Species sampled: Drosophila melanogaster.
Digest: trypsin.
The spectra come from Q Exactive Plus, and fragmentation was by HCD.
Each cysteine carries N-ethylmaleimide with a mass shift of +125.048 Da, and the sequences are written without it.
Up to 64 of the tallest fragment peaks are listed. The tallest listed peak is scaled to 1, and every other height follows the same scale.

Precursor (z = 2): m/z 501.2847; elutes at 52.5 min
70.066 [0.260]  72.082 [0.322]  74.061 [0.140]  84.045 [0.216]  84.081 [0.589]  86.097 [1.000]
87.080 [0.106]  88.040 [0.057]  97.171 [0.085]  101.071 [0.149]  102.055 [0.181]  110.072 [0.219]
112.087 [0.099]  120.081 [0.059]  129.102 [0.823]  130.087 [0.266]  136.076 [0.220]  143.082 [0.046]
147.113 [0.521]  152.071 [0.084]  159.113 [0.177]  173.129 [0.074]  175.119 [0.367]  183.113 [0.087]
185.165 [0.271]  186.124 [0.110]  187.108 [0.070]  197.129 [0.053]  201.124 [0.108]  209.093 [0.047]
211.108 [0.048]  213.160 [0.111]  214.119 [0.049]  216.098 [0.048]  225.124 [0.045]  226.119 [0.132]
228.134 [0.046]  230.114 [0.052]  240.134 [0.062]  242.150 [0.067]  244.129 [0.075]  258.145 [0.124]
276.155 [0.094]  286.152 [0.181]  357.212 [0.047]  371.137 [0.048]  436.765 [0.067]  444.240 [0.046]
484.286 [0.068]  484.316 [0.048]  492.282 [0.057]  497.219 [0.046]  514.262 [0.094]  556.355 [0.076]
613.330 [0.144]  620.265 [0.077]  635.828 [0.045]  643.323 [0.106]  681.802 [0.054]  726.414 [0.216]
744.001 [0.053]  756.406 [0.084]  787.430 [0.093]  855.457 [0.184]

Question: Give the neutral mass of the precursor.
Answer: With 1.00728 as the proton mass, (m/z − 1.00728) × 2 = 1000.555 Da.

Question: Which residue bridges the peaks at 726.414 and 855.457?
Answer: For a gap of 129.043, the match is glutamate (E), with residue mass 129.043.

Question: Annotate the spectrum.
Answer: y1 = 147.113 | y2 = 276.155 | y7^2 = 436.765 | b2 = 286.152 | b5 = 613.330 | b6 = 726.414 | b7 = 855.457 | y1-H2O = 129.102 | y1-NH3 = 130.087 | y2-H2O = 258.145 | y4-H2O = 484.316 | a1 = 102.055 | precursor-H2O^2 = 492.282 | int(RDVL) = 484.286 | imm V = 72.082 | imm E-H2O = 84.045 | imm K-NH3 = 84.081 | imm L/I = 86.097 | imm D = 88.040 | imm R-NH3 = 112.087

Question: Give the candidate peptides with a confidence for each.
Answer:
- ERDVLLEK (95%)